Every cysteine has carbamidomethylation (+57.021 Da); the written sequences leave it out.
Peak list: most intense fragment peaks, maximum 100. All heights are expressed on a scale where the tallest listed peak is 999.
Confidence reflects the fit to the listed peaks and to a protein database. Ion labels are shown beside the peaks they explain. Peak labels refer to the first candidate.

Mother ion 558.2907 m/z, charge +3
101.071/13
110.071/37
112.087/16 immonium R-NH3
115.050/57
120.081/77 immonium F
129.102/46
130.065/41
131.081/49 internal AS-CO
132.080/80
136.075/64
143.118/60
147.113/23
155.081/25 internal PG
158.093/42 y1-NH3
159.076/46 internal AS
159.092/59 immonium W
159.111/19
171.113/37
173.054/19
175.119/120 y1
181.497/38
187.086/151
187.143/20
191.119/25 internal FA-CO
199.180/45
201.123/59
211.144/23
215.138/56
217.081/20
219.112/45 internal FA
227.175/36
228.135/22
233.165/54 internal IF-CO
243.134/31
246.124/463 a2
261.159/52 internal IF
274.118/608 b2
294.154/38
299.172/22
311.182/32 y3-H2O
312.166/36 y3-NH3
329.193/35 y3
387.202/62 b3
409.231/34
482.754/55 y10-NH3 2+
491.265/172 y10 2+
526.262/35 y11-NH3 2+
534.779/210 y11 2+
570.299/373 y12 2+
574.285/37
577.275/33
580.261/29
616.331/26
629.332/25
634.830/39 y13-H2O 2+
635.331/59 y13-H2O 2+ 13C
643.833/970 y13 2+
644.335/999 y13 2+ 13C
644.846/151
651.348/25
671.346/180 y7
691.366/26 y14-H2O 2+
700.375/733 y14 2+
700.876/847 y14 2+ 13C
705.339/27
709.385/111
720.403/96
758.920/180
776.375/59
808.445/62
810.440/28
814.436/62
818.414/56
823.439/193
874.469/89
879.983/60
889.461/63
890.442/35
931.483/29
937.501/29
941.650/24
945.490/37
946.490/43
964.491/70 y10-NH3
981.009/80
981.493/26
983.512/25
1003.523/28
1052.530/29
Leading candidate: SWIFASPGRPASSPGR [99%]
PTMs: none
Precursor mass error: +1.3 ppm
Share of listed intensity explained: 70%
Backbone bonds with an ion: 8 of 15
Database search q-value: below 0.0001
Organism: Toxoplasma gondii

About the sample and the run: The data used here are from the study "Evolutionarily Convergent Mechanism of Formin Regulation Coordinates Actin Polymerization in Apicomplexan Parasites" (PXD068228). The origin of the sample is Toxoplasma gondii ME49. Sample conditions: strain: ME49; extract: in-gel tryptic digest. Digested with trypsin. The peptides were measured on Orbitrap Eclipse.